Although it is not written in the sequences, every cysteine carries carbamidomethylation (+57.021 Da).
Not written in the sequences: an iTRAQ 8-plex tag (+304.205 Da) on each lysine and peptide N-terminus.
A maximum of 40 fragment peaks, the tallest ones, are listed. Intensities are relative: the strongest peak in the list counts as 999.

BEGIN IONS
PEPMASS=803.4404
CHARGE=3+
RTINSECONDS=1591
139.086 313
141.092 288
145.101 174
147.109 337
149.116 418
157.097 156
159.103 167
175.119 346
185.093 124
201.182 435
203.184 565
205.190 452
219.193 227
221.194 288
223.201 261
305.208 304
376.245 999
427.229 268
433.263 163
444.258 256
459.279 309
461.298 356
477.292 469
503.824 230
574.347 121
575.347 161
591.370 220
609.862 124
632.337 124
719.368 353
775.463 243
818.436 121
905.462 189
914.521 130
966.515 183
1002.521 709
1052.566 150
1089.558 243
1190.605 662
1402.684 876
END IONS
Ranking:
* ATPKPDTSPSVSSTPATR: 99%
Calculated mass: 2407.3168 Da; Error: -7.2 ppm; Matched intensity: 55%; Backbone bonds with an ion: 13 of 17; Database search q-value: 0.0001; Observed mass: 2407.299 Da; Residues whose order the peaks leave open: P5-D6, S13-T14, P15-T17
Annotated peaks: 175.119: y1 +R | 444.258: y4 +PAT | 632.337: y6 +ST | 719.368: y7 +S | 818.436: y8 +V | 905.462: y9 +S | 1002.521: y10 +P | 1089.558: y11 +S | 1190.605: y12 +T | 1402.684: y14 +PD | 966.515: y16++ +PK | 376.245: b1 +A | 477.292: b2 +T | 574.347: b3 +P | 503.824: b4++ +K | 609.862: b6++ +PD | 427.229: y4-NH3 | 459.279: b2-H2O | 157.097: internal-SP-CO | 185.093: internal-SP

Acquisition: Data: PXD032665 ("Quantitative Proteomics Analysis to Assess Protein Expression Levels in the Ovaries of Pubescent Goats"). The sample under study is from Capra hircus. Sample details: strain: Anhui white goat; material: ovary; itraq mix: prepubertal and pubertal ovaries. Protease: trypsin. The measurements were made on Q Exactive HF.